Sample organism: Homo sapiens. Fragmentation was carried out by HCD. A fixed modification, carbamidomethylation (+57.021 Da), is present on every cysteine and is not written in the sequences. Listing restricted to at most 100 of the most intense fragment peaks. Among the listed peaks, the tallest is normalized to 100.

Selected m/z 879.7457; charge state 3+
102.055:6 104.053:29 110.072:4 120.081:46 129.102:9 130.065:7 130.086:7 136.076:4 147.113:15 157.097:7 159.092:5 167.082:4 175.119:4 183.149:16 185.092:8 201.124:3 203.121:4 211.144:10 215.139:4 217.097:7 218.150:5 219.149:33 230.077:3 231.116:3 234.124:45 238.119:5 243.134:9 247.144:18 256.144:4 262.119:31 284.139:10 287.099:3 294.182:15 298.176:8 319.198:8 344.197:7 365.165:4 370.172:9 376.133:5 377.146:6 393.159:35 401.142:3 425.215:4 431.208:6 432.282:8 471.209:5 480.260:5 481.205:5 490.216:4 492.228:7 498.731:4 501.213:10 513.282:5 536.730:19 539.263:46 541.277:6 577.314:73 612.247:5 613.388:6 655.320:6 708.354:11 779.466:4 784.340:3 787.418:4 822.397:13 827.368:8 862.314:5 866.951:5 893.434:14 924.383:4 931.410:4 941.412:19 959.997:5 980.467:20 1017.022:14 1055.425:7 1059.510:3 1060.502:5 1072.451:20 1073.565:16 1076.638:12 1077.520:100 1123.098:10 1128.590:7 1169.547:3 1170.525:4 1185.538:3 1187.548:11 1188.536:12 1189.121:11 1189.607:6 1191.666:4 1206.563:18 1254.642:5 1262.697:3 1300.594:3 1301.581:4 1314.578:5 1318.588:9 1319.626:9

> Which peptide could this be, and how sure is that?
FVPISGWNGDNMLEPSANMPWFK 99%

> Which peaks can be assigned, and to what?
immonium E 102.06; immonium M 104.05; immonium F 120.08; y1-H2O 129.10; y1-NH3 130.09; y1 147.11; int(PS-CO) 157.10; immonium W 159.09; int(PS-H2O) 167.08; int(PI-CO) 183.15; int(PS) 185.09; int(IS) 201.12; int(PI) 211.14; int(LE-CO) 215.14; a2 219.15; int(DN) 230.08; int(LE) 243.13; b2 247.14; int(PW-CO) 256.14; int(PW) 284.14; int(NGD) 287.10; y2 294.18; int(PIS) 298.18; b3 344.20; int(PSAN) 370.17; int(NGDN) 401.14; int(PWF) 431.21; y3 480.26; int(PSANM) 501.21; y9++ 539.26; int(PISGW) 541.28; y4 577.31; int(PISGWN) 655.32; y5 708.35; b7 787.42; y6 822.40; y7 893.43; y8 980.47; y9-H2O 1059.51; y9-NH3 1060.50; y9 1077.52; b11-H2O 1169.55; b11-NH3 1170.53; b11 1187.55; y10 1206.56; b12 1318.59
Further peaks fit a co-eluting peptide: NFMVINSVAFDHADPSIFTVLTAK [z=3] - y2 218.15; b2 262.12; y3 319.20; b3 393.16; y4 432.28; b4 492.23; y7 779.47; y10 1076.64; y11 1191.67; y12 1262.70